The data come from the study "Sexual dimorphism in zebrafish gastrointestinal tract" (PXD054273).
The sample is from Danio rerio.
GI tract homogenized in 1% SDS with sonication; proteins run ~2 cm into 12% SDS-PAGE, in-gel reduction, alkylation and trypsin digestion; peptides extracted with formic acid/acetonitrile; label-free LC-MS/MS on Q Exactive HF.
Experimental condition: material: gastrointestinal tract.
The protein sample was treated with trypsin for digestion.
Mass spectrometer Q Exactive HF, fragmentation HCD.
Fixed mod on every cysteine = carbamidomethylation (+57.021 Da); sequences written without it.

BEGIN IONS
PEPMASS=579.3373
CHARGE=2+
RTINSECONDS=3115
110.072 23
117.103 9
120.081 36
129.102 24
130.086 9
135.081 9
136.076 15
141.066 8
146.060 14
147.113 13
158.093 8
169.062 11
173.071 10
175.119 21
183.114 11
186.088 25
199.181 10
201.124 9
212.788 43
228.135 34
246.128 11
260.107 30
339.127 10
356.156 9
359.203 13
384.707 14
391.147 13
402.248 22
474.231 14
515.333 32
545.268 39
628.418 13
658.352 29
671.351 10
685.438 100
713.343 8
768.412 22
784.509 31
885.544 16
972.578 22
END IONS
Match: ANSTVGILGLGR
Reliability: 99%
Other possibilities: none in contention
Modified residues: none
Formula: C49H88N16O16
Explained intensity: 43%
Bonds covered: 8 of 11
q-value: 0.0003
Organism: Danio rerio
Specificity: one end was not made by the enzyme
Order not shown by the fragments: A1-N2, G9-G11
Fragment matches: 175.119: y1; 402.248: y4; 515.333: y5; 628.418: y6; 685.438: y7; 784.509: y8; 885.544: y9; 972.578: y10; 186.088: b2; 169.062: b2-NH3; 356.156: b4-H2O; 158.093: a2; 228.135: int(GLG)